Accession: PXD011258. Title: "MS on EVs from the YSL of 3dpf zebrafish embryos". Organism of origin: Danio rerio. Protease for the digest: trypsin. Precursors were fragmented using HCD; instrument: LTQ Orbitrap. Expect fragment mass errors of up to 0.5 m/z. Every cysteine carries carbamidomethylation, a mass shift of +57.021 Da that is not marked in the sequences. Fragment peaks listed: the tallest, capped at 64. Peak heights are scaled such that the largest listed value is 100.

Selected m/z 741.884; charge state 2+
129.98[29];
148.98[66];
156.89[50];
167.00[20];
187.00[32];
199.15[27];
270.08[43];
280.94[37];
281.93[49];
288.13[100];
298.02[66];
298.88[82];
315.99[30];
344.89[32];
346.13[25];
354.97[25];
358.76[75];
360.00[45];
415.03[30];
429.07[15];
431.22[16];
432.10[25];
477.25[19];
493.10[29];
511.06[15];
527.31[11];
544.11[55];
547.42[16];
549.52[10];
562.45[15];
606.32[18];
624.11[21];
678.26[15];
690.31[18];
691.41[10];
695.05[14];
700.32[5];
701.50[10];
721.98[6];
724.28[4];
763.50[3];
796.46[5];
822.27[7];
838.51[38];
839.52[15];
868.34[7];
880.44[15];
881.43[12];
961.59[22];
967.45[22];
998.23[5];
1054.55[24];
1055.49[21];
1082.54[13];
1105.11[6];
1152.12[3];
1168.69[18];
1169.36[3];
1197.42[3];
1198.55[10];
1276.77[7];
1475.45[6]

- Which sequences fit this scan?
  {"EWISEFFLANVK": 0.99}

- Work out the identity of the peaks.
  a2+ (288.13), b2-H2O+ (298.02), y5+ (544.11), y7+ (838.51), b2+ (315.99), y1-NH3+ (129.98), y9+ (1054.55), y8+ (967.45), y9+ M+1 (1055.49), y4+ (431.22), b3+ (429.07), y7+ M+1 (839.52), y5-NH3+ (527.31)

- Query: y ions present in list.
  y4, y5, y7, y8 and y9.

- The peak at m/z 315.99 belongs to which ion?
  That peak, m/z 315.99, is b2+: the first 2 residues (EW), charge 1+.